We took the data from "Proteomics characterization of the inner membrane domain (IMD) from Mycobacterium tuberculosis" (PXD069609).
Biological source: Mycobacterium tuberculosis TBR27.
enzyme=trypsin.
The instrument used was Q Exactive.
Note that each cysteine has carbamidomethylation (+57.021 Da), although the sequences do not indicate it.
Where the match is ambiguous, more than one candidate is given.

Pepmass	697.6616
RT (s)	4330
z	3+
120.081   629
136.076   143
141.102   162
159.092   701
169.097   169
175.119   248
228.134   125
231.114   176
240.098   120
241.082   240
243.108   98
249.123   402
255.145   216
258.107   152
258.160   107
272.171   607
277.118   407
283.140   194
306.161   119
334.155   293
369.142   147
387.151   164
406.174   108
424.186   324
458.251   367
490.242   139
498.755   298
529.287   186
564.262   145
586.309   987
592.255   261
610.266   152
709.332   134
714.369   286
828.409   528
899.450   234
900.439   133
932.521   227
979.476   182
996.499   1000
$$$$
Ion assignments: y1 +R 175.119 | y2 +P 272.171 | y3 +W 458.251 | y4 +A 529.287 | y5 +G 586.309 | y6 +Q 714.369 | y7 +N 828.409 | y8 +A 899.450 | y9 +P 996.499 | y9^2+ 498.755 | b2 +EF 277.118 | b3 +F 424.186 | b4 +W 610.266 | b5 +V 709.332 | y2-NH3 255.145 | y9-NH3 979.476 | y9-NH3^2+ 490.242 | b3-H2O 406.174 | b4-H2O 592.255 | a2 249.123 | internal PA-CO 141.102 | internal PA 169.097 | internal VQ 228.134 | internal QE-H2O 240.098 | internal NQ 243.108 | internal QE 258.107 | internal PAN 283.140 | internal FW-CO 306.161 | internal FW 334.155 | internal QEE-H2O 369.142 | internal QEE 387.151 | imm F 120.081 | imm W 159.092 | y8 isotope 900.439
Putative peptide: EFFWVQEEPANQGAWPR
ID confidence: secure, 99%
Modifications: none
Molecular formula: C98H131N25O27
Monoisotopic mass: 2089.9646 Da
Error: -0.8 ppm
Bond coverage: 13 of 16
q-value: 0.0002
Measured neutral mass: 2089.963 Da